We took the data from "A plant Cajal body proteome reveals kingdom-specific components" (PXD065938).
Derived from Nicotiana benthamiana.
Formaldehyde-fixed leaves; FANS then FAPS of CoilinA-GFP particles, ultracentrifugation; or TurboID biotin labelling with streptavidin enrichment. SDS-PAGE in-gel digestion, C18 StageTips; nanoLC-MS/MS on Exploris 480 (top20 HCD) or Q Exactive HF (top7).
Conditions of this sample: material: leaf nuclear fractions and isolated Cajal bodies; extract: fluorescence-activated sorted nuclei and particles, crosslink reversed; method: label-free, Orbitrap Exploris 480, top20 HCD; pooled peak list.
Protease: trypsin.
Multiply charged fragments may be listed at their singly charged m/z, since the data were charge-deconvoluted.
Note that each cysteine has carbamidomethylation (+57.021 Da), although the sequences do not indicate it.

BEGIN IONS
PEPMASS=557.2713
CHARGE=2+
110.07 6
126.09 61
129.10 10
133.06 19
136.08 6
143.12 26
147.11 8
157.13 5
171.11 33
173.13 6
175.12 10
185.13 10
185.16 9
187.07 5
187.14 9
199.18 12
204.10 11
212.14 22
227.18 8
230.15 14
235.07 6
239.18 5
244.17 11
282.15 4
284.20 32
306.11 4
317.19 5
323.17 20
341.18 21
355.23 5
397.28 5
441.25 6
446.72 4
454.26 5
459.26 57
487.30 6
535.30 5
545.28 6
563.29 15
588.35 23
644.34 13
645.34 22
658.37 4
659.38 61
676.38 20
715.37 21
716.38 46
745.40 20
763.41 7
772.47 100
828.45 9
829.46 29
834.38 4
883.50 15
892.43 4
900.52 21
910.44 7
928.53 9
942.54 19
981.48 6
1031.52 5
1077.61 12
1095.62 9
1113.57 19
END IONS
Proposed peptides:
- HTGPGILSM(+15.99)AN (prob. 0.65)
- HTGPGLLSM(+15.99)AN (prob. 0.25)
Peak annotations for the first candidate:
| m/z | ion |
|---|---|
| 745.40 | b8-H2O |
| 676.38 | b7 |
| 133.06 | y1 |
| 563.29 | b6 |
| 204.10 | y2 |
| 763.41 | b8 |
| 910.44 | b9 |
| 545.28 | b6-H2O |
| 110.07 | H immonium |
| 981.48 | b10 |
| 187.07 | y2-NH3 |
| 535.30 | a6 |
| 658.37 | b7-H2O |
| 446.72 | b9-H2O++ |
| 892.43 | b9-H2O |